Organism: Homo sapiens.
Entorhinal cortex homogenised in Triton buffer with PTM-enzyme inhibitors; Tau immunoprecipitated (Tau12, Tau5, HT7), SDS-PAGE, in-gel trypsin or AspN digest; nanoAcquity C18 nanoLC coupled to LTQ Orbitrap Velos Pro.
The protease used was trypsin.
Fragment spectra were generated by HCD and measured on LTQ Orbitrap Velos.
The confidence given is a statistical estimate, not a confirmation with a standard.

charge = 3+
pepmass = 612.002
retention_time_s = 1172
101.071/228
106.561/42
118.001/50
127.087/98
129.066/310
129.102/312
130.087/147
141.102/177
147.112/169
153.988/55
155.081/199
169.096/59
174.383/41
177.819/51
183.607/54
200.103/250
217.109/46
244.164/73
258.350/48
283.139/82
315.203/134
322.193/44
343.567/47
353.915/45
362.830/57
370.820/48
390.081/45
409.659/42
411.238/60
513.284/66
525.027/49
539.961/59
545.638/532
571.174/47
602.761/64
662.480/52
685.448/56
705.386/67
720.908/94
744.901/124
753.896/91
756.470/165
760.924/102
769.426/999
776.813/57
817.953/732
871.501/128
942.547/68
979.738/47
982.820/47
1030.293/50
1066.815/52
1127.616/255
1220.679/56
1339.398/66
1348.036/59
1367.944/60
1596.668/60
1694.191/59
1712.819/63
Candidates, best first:
1. GAAPPGQKGQAN(+0.98)ATRIPAK: 99%
PTMs: deamidation on N12
Calculated monoisotopic mass: 1832.9857 Da
Matched intensity: 68%
Order taken from the database: G1-A2, P5-K8, G9-A11, A13-I16, P17-A18
Labelled peaks:
* 101.071 = a2
* 127.087 = internal-PG-CO
* 129.066 = b2
* 129.102 = y1-H2O
* 130.087 = y1-NH3
* 141.102 = internal-AP-CO
* 147.112 = y1
* 155.081 = internal-PG
* 169.096 = internal-AP
* 200.103 = b3
* 283.139 = internal-PGQ
* 315.203 = y3
* 411.238 = internal-PGQK
* 545.638 = y16+++
* 756.470 = y7
* 769.426 = y15++
* 817.953 = y16++
* 871.501 = y8
* 1127.616 = y11